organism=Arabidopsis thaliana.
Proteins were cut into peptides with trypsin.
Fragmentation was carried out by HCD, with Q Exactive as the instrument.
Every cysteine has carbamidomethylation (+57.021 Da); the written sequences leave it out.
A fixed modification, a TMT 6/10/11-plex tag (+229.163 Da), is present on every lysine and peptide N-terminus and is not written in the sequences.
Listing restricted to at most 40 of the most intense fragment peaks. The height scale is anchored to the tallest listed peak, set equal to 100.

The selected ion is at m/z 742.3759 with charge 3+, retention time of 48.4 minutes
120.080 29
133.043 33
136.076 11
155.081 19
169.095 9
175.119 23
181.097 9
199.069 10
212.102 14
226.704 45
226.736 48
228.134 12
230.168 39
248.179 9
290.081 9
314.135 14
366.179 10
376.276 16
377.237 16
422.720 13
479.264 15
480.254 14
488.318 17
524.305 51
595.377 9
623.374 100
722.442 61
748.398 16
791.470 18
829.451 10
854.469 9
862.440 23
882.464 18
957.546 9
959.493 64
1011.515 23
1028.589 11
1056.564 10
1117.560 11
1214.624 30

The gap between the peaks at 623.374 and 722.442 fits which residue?
Here the gap is 99.068, a match for valine (V) with its residue mass of 99.068.

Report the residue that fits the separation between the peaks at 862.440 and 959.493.
The match is proline (P): gap 97.053, residue mass 97.053.

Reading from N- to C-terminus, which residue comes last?
It is arginine (R).

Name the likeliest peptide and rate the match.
{"FFVVCEPGTPNMESLLR": 0.99}

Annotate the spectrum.
m/z 120.080: immonium F
m/z 133.043: immonium C(cam)
m/z 155.081: int PG
m/z 175.119: y1
m/z 212.102: int PN
m/z 230.168: intact tag
m/z 290.081: int CE
m/z 377.237: b1
m/z 422.720: y7-18^2
m/z 480.254: y8^2
m/z 488.318: y4
m/z 524.305: b2
m/z 595.377: a3
m/z 623.374: b3
m/z 722.442: b4
m/z 748.398: y6
m/z 854.469: a5
m/z 862.440: y7
m/z 882.464: b5
m/z 959.493: y8
m/z 1011.515: b6
m/z 1117.560: y10
m/z 1214.624: y11

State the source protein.
Trafficking protein particle complex subunit (AXX17_At5g01410, A0A178URB8), residues 80 to 96.

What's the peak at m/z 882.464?
The m/z 882.464 peak is b5, meaning the first 5 residues (FFVVC), charge 1+.

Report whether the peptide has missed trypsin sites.
The peptide contains none.

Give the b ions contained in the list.
b1, b2, b3, b4, b5 and b6.